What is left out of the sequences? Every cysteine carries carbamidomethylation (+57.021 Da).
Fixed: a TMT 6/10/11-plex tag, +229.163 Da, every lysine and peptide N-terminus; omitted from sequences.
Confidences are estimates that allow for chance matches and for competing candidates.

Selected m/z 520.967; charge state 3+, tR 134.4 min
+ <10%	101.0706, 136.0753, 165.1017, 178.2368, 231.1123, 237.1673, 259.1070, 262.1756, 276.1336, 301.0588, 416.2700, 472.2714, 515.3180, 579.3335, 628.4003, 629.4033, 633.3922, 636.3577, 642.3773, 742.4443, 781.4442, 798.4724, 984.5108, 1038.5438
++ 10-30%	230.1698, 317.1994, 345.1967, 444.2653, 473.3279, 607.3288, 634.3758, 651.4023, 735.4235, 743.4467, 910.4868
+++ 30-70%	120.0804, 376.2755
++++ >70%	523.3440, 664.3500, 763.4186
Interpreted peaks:
101.0706 Imm-Q
120.0804 Imm-F
136.0753 Imm-Y
230.1698 tag ion
262.1756 y(2)^2+
276.1336 FQ internal
317.1994 a(1)
345.1967 b(1)
376.2755 y(1)
416.2700 a(2)
444.2653 b(2)
523.3440 y(2)
579.3335 a(3)
607.3288 b(3)
633.3922 y(3)-18
634.3758 y(3)-17
636.3577 a(4)
651.4023 y(3)
664.3500 b(4)
735.4235 a(5)
763.4186 b(5)
781.4442 y(4)-17
798.4724 y(4)
910.4868 b(6)
1038.5438 b(7)
Leading candidate: DVYGVFQFK 99%
PTMs: only the fixed ones
Theoretical neutral mass: 1559.8754 Da
Share of listed intensity explained: 88%
Bonds covered: 8 of 8
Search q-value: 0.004
Organism: Felis catus
Termini: one end was not made by the enzyme
Order not shown by the fragments: none

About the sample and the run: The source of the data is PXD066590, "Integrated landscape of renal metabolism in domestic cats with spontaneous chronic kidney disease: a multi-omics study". Sample organism: Felis catus. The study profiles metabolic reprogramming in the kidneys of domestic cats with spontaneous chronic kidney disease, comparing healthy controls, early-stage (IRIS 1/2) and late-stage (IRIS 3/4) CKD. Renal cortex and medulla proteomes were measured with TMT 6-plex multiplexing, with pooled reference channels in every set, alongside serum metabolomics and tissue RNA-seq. The sample: material: kidney medulla. The proteins were cleaved with trypsin. The mass spectrometer was Orbitrap Fusion Lumos.